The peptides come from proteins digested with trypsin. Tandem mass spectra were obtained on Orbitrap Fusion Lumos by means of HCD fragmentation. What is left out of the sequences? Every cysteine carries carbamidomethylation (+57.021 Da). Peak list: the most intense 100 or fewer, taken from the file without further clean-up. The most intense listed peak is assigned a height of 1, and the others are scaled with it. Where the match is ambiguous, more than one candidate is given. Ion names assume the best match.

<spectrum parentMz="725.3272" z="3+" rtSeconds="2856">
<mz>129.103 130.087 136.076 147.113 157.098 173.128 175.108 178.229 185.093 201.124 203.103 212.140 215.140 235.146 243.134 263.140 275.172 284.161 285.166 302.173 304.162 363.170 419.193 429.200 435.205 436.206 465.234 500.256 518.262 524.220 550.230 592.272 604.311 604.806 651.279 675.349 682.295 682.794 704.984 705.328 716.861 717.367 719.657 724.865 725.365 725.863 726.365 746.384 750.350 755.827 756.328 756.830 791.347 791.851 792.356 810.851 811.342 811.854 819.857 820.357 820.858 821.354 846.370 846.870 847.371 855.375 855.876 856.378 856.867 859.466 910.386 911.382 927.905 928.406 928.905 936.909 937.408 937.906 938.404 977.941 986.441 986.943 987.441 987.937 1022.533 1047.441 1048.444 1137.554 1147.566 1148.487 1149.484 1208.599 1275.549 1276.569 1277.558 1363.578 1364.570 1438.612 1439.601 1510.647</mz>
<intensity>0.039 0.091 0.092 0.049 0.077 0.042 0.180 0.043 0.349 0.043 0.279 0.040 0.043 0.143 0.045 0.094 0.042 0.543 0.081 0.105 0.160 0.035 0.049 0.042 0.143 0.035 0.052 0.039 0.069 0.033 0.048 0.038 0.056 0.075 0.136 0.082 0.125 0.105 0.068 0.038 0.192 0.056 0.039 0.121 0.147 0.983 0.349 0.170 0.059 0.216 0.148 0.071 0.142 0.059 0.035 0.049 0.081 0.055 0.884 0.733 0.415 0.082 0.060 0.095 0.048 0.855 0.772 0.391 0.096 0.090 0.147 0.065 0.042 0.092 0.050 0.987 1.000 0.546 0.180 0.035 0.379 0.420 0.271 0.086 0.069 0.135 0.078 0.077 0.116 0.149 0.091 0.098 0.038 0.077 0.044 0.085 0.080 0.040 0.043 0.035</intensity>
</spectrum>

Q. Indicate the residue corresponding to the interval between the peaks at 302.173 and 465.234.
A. The distance between the peaks is 163.061, which fits the residue mass of tyrosine (Y), 163.063.

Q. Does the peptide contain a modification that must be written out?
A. Nope.

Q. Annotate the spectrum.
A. y1-18 at 129.103, y1-17 at 130.087, imm(Y) at 136.076, y1 at 147.113, internal TV-28 at 173.128, a2 at 175.108, b2-18 at 185.093, internal TV at 201.124, b2 at 203.103, internal VY-28 at 235.146, internal VY at 263.140, y2 at 275.172, b3-18 at 284.161, b3-18 13C at 285.166, b3 at 302.173, internal FSQ at 363.170, y3 at 435.205, y3 13C at 436.206, b4 at 465.234, b5-18 at 518.262, y8^2 at 524.220, y4 at 550.230, y5 at 651.279, y11^2 at 682.295, y11^2 13C at 682.794, prec-17^3 at 719.657, y6 at 750.350, y12^2 at 755.827, y12^2 13C at 756.328, y12^2 13C2 at 756.830, y13^2 at 791.347, y13^2 13C at 791.851, y13^2 13C2 at 792.356, y14-18^2 at 810.851, y14-17^2 at 811.342, y14^2 at 819.857, y14^2 13C at 820.357, y14^2 13C2 at 820.858, y14^2 13C3 at 821.354, y15-18^2 at 846.370, y15-17^2 at 846.870, y15-17^2 13C at 847.371, y15^2 at 855.375, y15^2 13C at 855.876, y15^2 13C2 at 856.378, y7 at 910.386, y7 13C at 911.382, y16-18^2 at 927.905, y16-18^2 13C at 928.406, y16-18^2 13C2 at 928.905, y16^2 at 936.909, y16^2 13C at 937.408, y16^2 13C2 at 937.906, y16^2 13C3 at 938.404, y17^2 at 986.441, y17^2 13C at 986.943, y17^2 13C2 at 987.441, y17^2 13C3 at 987.937, y8 at 1047.441, y8 13C at 1048.444, y9 at 1148.487, y9 13C at 1149.484, y11 at 1363.578, y11 13C at 1364.570, y12 at 1510.647

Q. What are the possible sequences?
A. TTVYAGAFSQTHCVTDCQK
Probability: 0.99

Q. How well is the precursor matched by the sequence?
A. The expected m/z is 725.3262, making the error +1.3 ppm.

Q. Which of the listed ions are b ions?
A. b2, b3 and b4.